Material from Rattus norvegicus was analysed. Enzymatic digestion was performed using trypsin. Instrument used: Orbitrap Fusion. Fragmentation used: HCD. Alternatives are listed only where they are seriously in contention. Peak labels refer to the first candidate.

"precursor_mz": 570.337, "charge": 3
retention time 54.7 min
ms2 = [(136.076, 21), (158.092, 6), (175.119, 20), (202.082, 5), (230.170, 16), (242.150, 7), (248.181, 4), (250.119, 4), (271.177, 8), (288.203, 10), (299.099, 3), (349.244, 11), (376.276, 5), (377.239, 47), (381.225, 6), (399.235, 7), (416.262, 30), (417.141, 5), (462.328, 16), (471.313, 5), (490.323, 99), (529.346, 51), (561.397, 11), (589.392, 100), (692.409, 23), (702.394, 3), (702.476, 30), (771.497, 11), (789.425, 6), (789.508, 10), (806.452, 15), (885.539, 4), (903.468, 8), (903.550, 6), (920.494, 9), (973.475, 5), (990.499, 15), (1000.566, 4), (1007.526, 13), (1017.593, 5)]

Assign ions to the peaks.
175.119: y1, 288.203: y2, 416.262: y3, 529.346: y4, 692.409: y5, 806.452: y6, 920.494: y7, 1007.526: y8, 377.239: b1, 490.323: b2, 589.392: b3, 702.476: b4, 789.508: b5, 903.550: b6, 1017.593: b7, 158.092: y1-NH3, 271.177: y2-NH3, 399.235: y3-NH3, 789.425: y6-NH3, 903.468: y7-NH3, 990.499: y8-NH3, 771.497: b5-H2O, 885.539: b6-H2O, 1000.566: b7-NH3, 349.244: a1, 462.328: a2, 561.397: a3, 202.082: int(SN), 242.150: int(LQ), 136.076: Imm-Y, 230.170: whole tag

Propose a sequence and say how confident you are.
{"[TMT6plex]-FIVLSNNYLQIR": "secure, 99%"}

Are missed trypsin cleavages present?
None were missed.

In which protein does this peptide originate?
Neural cell adhesion molecule 1 (Ncam1, P13596), residues 166 to 177.

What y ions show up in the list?
y1, y2, y3, y4, y5, y6, y7 and y8.

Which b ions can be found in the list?
b1, b2, b3, b4, b5, b6 and b7.